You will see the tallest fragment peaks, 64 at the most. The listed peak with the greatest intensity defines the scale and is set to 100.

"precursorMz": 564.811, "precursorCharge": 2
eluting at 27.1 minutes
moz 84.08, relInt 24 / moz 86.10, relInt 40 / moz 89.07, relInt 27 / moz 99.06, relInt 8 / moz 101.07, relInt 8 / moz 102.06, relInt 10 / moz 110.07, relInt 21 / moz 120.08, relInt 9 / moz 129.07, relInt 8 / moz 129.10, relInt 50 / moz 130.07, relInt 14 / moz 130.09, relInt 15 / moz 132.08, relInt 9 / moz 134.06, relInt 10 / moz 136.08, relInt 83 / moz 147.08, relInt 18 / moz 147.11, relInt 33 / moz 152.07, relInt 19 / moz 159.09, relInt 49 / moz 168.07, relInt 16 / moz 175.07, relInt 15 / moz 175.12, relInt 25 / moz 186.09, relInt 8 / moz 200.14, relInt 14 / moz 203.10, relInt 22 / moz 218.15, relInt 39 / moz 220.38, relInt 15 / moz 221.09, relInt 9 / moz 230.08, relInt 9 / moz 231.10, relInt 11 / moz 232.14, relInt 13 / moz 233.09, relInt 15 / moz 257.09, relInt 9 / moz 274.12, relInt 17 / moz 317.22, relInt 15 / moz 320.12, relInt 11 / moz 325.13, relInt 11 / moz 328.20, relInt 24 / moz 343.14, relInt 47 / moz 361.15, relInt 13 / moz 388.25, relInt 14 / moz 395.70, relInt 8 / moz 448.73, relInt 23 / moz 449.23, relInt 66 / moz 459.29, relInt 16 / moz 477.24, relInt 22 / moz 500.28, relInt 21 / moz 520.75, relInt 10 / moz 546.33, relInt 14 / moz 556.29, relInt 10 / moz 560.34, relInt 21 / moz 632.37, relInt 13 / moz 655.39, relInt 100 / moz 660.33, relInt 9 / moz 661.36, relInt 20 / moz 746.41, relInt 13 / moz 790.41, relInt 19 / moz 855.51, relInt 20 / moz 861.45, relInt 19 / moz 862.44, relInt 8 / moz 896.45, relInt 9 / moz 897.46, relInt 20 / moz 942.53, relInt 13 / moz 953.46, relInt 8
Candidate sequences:
  WSSIPASKPR (prob. 99%)
Mods: none; Calculated monoisotopic mass: 1127.6087 Da; Matched intensity: 27%; Backbone bonds with an ion: 4 of 9; Protein's organism: Homo sapiens
Fragment ions:
moz 84.08, relInt 24, ion K-NH3 immonium / moz 86.10, relInt 40, ion L/I immonium / moz 89.07, relInt 27, ion ? / moz 99.06, relInt 8, ion ? / moz 101.07, relInt 8, ion ? / moz 102.06, relInt 10, ion ? / moz 110.07, relInt 21, ion ? / moz 120.08, relInt 9, ion ? / moz 129.07, relInt 8, ion ? / moz 129.10, relInt 50, ion ? / moz 130.07, relInt 14, ion ? / moz 130.09, relInt 15, ion ? / moz 132.08, relInt 9, ion ? / moz 134.06, relInt 10, ion ? / moz 136.08, relInt 83, ion ? / moz 147.08, relInt 18, ion ? / moz 147.11, relInt 33, ion ? / moz 152.07, relInt 19, ion ? / moz 159.09, relInt 49, ion W immonium / moz 168.07, relInt 16, ion ? / moz 175.07, relInt 15, ion ? / moz 175.12, relInt 25, ion y1 / moz 186.09, relInt 8, ion ? / moz 200.14, relInt 14, ion ? / moz 203.10, relInt 22, ion ? / moz 218.15, relInt 39, ion ? / moz 220.38, relInt 15, ion ? / moz 221.09, relInt 9, ion ? / moz 230.08, relInt 9, ion ? / moz 231.10, relInt 11, ion ? / moz 232.14, relInt 13, ion ? / moz 233.09, relInt 15, ion ? / moz 257.09, relInt 9, ion ? / moz 274.12, relInt 17, ion b2 / moz 317.22, relInt 15, ion ? / moz 320.12, relInt 11, ion ? / moz 325.13, relInt 11, ion ? / moz 328.20, relInt 24, ion y6++ / moz 343.14, relInt 47, ion b3-H2O / moz 361.15, relInt 13, ion b3 / moz 388.25, relInt 14, ion ? / moz 395.70, relInt 8, ion ? / moz 448.73, relInt 23, ion ? / moz 449.23, relInt 66, ion ? / moz 459.29, relInt 16, ion ? / moz 477.24, relInt 22, ion ? / moz 500.28, relInt 21, ion ? / moz 520.75, relInt 10, ion ? / moz 546.33, relInt 14, ion ? / moz 556.29, relInt 10, ion ? / moz 560.34, relInt 21, ion ? / moz 632.37, relInt 13, ion ? / moz 655.39, relInt 100, ion y6 / moz 660.33, relInt 9, ion ? / moz 661.36, relInt 20, ion ? / moz 746.41, relInt 13, ion ? / moz 790.41, relInt 19, ion ? / moz 855.51, relInt 20, ion y8 / moz 861.45, relInt 19, ion ? / moz 862.44, relInt 8, ion ? / moz 896.45, relInt 9, ion ? / moz 897.46, relInt 20, ion ? / moz 942.53, relInt 13, ion ? / moz 953.46, relInt 8, ion ?

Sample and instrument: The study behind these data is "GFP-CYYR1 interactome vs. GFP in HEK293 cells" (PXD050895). Organism(s): Homo sapiens. The sample: strain: HEK293; material: cell lysate; extract: GFP-Trap affinity pull-down. Proteins were digested with trypsin. Fragmentation: HCD; instrument: Q Exactive HF-X.